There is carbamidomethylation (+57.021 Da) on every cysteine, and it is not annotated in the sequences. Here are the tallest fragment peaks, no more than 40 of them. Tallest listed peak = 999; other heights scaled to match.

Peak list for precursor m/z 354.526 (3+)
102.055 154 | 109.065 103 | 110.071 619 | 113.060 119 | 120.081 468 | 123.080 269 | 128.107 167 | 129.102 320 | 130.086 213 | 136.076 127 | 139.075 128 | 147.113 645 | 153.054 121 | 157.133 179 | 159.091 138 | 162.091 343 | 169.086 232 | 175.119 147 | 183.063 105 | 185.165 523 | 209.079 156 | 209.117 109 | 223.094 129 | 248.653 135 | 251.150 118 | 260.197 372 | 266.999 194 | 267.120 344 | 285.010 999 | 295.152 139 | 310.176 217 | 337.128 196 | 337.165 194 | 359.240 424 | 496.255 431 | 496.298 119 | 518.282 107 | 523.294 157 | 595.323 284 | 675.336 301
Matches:
1) HLEWHALR (90%)
Molecular formula: C49H72N16O11
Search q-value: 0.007
Annotated peaks:
102.06	E immonium
110.07	H immonium
159.09	W immonium
175.12	y1
248.65	y4++
251.15	b2
359.24	y3
496.30	y4

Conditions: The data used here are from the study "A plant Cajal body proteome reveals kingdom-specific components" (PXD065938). Sampled organism(s): Nicotiana benthamiana. Conditions of this sample: material: leaf nuclear fractions and isolated Cajal bodies; extract: fluorescence-activated sorted nuclei and particles, crosslink reversed; method: label-free, Orbitrap Exploris 480, top20 HCD; pooled peak list. Cleaved with trypsin. Multiply charged fragments may be listed at their singly charged m/z, since the data were charge-deconvoluted.